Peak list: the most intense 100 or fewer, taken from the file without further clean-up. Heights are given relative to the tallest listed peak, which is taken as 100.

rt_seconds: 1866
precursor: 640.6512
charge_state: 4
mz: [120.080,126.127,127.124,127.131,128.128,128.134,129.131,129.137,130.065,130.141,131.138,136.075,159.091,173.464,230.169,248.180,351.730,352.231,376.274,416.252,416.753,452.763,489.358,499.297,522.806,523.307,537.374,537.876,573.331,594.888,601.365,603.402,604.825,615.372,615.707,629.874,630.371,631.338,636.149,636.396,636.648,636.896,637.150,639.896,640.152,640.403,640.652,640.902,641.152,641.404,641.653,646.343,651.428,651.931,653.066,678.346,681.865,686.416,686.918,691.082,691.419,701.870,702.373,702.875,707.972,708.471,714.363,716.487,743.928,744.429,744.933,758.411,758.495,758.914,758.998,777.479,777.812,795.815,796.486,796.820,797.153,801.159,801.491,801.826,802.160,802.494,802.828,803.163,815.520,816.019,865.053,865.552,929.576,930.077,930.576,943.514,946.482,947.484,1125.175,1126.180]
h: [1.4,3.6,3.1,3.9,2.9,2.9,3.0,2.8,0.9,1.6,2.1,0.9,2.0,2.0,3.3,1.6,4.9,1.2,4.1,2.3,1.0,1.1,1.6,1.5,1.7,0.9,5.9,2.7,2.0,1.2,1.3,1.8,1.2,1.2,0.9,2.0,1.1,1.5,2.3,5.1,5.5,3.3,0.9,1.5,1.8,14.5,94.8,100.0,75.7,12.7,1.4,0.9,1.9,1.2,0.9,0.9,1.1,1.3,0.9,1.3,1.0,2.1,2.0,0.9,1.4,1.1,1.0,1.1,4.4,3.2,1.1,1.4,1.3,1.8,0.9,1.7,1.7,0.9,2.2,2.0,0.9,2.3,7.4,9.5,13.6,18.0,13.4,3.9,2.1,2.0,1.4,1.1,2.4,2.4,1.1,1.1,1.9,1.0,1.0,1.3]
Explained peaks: 376.274 (y1 +K(+229.16)); 489.358 (y2 +L); 603.402 (y3 +N); 716.487 (y4 +L); 537.374 (y5^2 +K(+229.16)); 594.888 (y6^2 +D); 651.428 (y7^2 +L); 707.972 (y8^2 +L); 758.495 (y9^2 +T); 815.520 (y10^2 +N); 865.053 (y11^2 +V); 929.576 (y12^2 +E); 351.730 (b2^2 +(+229.16)-K(+229.16)D); 416.252 (b3^2 +E); 522.806 (b5^2 +VN); 573.331 (b6^2 +T); 629.874 (b7^2 +L); 686.416 (b8^2 +L); 743.928 (b9^2 +D); 615.372 (b10^3 +K(+229.16)); 653.066 (b11^3 +L); 691.082 (b12^3 +N); 636.149 (prec-H2O^4); 636.396 (prec-NH3^4); 640.652 (prec^4); 230.169 (intact tag); 126.127 (reporter); 127.124 (reporter); 127.131 (reporter); 128.128 (reporter); 128.134 (reporter); 129.131 (reporter); 129.137 (reporter); 130.141 (reporter); 131.138 (reporter); 352.231 (b2^2 iso1); 416.753 (b3^2 iso1); 523.307 (b5^2 iso1); 537.876 (y5^2 iso1); 615.707 (b10^3 iso1); 630.371 (b7^2 iso1); 636.648 (prec-NH3^4 iso1); 636.896 (prec-NH3^4 iso2); 637.150 (prec-NH3^4 iso3); 640.902 (prec^4 iso1); 641.152 (prec^4 iso2); 641.404 (prec^4 iso3); 651.931 (y7^2 iso1); 686.918 (b8^2 iso1); 691.419 (b12^3 iso1); 708.471 (y8^2 iso1); 744.429 (b9^2 iso1); 744.933 (b9^2 iso2); 758.998 (y9^2 iso1); 816.019 (y10^2 iso1); 865.552 (y11^2 iso1); 930.077 (y12^2 iso1); 930.576 (y12^2 iso2)
Likeliest peptide: (+229.16)-K(+229.16)DEVNTLLDK(+229.16)LNLK(+229.16) (99%)
Mass error: -2.4 ppm
Explained intensity: 75%
Bonds covered: 12 of 13
Organism: Chaetomium thermophilum

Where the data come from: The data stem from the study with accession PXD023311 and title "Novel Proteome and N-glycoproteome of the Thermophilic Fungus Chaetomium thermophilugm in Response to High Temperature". Material from Thermochaetoides thermophila was analysed. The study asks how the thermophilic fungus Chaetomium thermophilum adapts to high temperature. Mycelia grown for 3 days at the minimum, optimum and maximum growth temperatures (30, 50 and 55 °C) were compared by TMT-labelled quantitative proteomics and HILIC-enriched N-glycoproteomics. Experimental condition: strain: CGMCC 3.17990; material: mycelium; medium: CCM medium; time: 3 days growth; temperature: 30, 50 and 55 °C mixed in one TMT set; fraction: 5. Enzymatic digestion was performed using trypsin. MS/MS on Q Exactive Plus, fragmentation by HCD.